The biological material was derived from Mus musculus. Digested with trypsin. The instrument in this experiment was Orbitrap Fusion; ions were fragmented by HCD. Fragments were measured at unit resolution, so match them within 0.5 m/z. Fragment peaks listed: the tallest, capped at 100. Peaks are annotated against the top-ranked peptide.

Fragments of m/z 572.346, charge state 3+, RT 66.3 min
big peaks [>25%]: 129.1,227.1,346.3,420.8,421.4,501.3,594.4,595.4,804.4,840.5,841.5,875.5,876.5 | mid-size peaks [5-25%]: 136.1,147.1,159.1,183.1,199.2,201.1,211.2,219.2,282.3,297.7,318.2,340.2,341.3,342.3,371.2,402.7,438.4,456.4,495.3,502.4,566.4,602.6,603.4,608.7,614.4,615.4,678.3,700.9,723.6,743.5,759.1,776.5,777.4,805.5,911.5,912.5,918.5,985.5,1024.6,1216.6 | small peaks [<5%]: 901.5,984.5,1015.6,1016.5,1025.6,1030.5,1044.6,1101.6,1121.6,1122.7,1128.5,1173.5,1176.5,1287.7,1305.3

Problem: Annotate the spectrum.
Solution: 147.1: y1+ +K, 501.3: y5+, 614.4: y6+ +I, 743.5: y7+ +E, 840.5: y8+ +P, 420.8: y8++, 911.5: y9+ +A, 456.4: y9++, 1024.6: y10+ +L, 1121.6: y11+ +P, 495.3: b5+, 594.4: b6+ +V, 297.7: b6++, 346.3: b7++ +P, 804.4: b8+ +L, 402.7: b8++, 875.5: b9+ +A, 1101.6: b11+ +PE, 129.1: a1+ or y1-H2O+, 502.4: y5+ isotope, 595.4: b6+ isotope, 805.5: b8+ isotope, 841.5: y8+ isotope, 876.5: b9+ isotope, 912.5: y9+ isotope, 1025.6: y10+ isotope, 1122.7: y11+ isotope

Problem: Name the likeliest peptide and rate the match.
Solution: RPAIGVPLAPEIPGSLK
Est. probability: 0.99
Next best: none